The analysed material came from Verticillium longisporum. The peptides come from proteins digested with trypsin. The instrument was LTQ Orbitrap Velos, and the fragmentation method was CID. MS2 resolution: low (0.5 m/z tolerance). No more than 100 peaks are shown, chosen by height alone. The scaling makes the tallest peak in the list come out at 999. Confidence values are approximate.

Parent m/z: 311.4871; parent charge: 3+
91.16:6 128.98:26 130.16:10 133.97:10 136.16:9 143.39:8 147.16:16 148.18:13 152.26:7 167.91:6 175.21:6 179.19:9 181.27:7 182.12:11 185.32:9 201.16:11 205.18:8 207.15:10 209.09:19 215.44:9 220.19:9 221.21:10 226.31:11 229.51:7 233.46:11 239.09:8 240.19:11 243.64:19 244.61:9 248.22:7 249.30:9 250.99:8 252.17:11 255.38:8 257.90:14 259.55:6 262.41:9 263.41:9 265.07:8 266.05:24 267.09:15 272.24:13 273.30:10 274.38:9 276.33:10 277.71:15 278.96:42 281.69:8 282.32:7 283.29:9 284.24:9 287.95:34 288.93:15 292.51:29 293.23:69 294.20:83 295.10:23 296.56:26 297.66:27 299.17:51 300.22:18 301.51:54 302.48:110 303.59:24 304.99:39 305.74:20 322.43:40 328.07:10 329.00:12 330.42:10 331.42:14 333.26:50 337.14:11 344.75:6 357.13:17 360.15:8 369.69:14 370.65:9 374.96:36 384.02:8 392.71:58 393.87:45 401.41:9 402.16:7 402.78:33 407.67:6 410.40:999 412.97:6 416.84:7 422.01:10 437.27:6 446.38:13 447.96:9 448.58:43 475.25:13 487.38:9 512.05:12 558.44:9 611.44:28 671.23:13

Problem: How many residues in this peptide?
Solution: It has 8 residues.

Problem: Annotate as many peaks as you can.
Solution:
a3 294.20
b3 322.43
y3 333.26
y6 2+ 374.96
y7 2+ 410.40
y5 611.44

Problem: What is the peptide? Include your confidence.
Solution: IAHYDADK (99%)

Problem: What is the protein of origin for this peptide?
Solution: glucan endo-1,3-beta-D-glucosidase (HYQ45_004469, A0A8I3ASZ5), residues 222 to 229; number of other genes with the same peptide: 1.

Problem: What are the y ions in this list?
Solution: y3, y5, y6 and y7.

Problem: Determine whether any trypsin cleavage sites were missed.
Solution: No missed cleavages.

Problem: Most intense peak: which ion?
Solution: The annotation at m/z 410.40 is y7 2+, which stands for the last 7 residues (AHYDADK), charge 2+.